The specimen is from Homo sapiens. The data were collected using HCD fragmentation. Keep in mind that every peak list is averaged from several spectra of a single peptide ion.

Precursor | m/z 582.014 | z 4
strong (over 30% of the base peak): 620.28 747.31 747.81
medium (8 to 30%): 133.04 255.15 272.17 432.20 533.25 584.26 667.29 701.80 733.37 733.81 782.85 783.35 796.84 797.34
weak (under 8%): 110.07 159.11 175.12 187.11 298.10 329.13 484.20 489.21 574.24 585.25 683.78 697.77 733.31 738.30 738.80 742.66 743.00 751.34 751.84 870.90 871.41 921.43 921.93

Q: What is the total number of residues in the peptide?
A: Peptide length = 19 residues.

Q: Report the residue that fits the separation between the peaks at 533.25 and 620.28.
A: Taking the difference yields 87.03, in agreement with serine (S), residue mass 87.03.

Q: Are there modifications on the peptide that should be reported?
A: Yes, record carbamidomethylation on C3, carbamidomethylation on C7, carbamidomethylation on C12 and carbamidomethylation on C17.

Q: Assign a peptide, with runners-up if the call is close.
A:
* VSC[+57.0215]HTTC[+57.0215]YRPAC[+57.0215]VISTC[+57.0215]PR: 99%

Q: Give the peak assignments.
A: 175.12: y(1)+; 272.17: y(2)+; 432.20: y(3)+; 533.25: y(4)+; 620.28: y(5)+; 733.37: y(6)+; 870.90: y(14)++; 921.43: y(15)++; 742.66: y(18)+++; 187.11: b(2)+; 484.20: b(4)+; 585.25: b(5)+; 667.29: b(11)++; 747.31: b(12)++; 796.84: b(13)++; 255.15: y(2)-NH3+; 329.13: b(3)-H2O+; 574.24: b(9)-H2O++; 738.30: b(12)-H2O++; 159.11: a(2)+; 298.10: int. C[+57.0215]H; 110.07: imm(H); 133.04: imm(C(cam)); 738.80: b(12)-H2O++ 13C; 743.00: y(18)+++ 13C; 747.81: b(12)++ 13C; 797.34: b(13)++ 13C; 871.41: y(14)++ 13C; 921.93: y(15)++ 13C

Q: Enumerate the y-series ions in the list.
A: y1, y2, y3, y4, y5, y6, y14, y15 and y18.